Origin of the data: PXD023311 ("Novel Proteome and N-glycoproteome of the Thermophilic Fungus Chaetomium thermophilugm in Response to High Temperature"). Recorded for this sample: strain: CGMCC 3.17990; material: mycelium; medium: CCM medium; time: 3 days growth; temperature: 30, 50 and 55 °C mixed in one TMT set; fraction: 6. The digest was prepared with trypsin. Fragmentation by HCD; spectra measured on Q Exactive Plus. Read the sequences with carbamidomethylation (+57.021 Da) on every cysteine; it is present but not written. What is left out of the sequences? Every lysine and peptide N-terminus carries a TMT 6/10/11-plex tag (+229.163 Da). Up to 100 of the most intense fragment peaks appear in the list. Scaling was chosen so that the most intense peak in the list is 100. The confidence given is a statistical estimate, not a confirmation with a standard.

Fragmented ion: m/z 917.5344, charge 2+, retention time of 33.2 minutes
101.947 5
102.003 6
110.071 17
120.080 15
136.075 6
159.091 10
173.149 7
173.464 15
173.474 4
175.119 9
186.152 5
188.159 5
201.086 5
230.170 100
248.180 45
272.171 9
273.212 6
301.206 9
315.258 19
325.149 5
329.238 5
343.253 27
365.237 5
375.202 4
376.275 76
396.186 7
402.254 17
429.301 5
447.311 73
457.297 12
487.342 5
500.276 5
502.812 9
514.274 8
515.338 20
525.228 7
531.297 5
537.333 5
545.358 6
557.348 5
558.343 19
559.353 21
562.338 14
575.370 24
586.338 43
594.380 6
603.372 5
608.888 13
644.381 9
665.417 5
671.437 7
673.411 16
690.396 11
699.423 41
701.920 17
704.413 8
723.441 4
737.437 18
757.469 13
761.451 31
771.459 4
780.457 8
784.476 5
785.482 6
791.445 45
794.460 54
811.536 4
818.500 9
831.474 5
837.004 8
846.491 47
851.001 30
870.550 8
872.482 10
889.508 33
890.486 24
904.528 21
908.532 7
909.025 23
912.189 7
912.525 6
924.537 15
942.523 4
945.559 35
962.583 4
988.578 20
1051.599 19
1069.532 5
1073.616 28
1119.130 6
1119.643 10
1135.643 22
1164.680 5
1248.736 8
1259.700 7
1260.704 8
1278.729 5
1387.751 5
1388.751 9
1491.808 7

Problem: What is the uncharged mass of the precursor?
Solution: 1833.054 Da, which is the difference m/z − 1.00728 multiplied by 2.

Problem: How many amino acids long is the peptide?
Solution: The peptide is 11 residues long.

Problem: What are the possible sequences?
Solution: INELFVQWQAK
P(correct): 0.99

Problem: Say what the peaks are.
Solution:
mz,ion
120.080,imm F
159.091,imm W
230.170,cleaved tag
315.258,a1
343.253,b1
375.202,int. FVQ
376.275,y1
429.301,a2
447.311,y2
457.297,b2
558.343,a3
575.370,y3
586.338,b3
699.423,b4
761.451,y4
818.500,a5
846.491,b5
872.482,y5-NH3
889.508,y5
908.532,precursor-H2O++
909.025,precursor-NH3++
945.559,b6
988.578,y6
1073.616,b7
1135.643,y7
1248.736,y8
1259.700,b8
1260.704,b8 13C
1387.751,b9
1491.808,y10

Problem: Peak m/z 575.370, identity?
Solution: At m/z 575.370 the ion is y3, which denotes the last 3 residues (QAK), charge 1+.

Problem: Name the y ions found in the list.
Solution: y1, y2, y3, y4, y5, y6, y7, y8 and y10.